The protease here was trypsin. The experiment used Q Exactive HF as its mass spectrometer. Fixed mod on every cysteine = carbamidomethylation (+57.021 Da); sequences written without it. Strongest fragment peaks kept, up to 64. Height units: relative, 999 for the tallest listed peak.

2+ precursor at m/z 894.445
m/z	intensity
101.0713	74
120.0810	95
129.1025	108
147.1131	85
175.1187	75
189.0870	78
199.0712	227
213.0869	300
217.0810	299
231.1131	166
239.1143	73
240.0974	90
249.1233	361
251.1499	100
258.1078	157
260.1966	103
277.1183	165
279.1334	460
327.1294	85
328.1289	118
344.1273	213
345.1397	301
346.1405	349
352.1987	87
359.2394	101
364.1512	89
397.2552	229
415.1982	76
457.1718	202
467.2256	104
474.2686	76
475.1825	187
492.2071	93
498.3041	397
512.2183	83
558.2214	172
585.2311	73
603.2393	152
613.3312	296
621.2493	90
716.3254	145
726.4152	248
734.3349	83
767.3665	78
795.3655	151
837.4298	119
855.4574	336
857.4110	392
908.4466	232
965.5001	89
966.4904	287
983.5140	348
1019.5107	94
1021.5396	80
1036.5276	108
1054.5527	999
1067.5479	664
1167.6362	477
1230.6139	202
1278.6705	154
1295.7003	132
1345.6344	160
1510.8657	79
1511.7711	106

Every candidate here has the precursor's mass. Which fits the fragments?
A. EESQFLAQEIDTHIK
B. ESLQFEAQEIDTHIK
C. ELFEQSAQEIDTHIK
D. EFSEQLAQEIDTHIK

D
A count of matched b and y ions gives 12 for A, 11 for B, 10 for C and 16 for D.

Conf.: 99%
Peak identities: y9 at 1054.5527 | y10 at 1167.6362 | y4 at 498.3041 | a2 at 249.1233 | b3-H2O at 346.1405 | y8 at 983.5140 | y7 at 855.4574 | internal SEQ at 345.1397 | internal SE at 217.0810 | y5 at 613.3312 | y8-NH3 at 966.4904 | y6 at 726.4152 | y3 at 397.2552 | internal SE-H2O at 199.0712 | b4-H2O at 475.1825 | b2 at 277.1183 | internal EQ at 258.1078 | y11-NH3 at 1278.6705 | b5-H2O at 603.2393 | b6-H2O at 716.3254 | y11 at 1295.7003 | y1-H2O at 129.1025 | y13 at 1511.7711 | internal IDTH at 467.2256 | y2 at 260.1966 | internal HI at 251.1499 | imm F at 120.0810 | internal FSEQ at 492.2071 | internal EQ-H2O at 240.0974 | b5 at 621.2493 | b3 at 364.1512 | y8-H2O at 965.5001 | internal THI at 352.1987 | y1 at 147.1131 | internal SEQ-H2O at 327.1294 | b6 at 734.3349 | internal SE-CO at 189.0870 | imm Q at 101.0713 | internal TH at 239.1143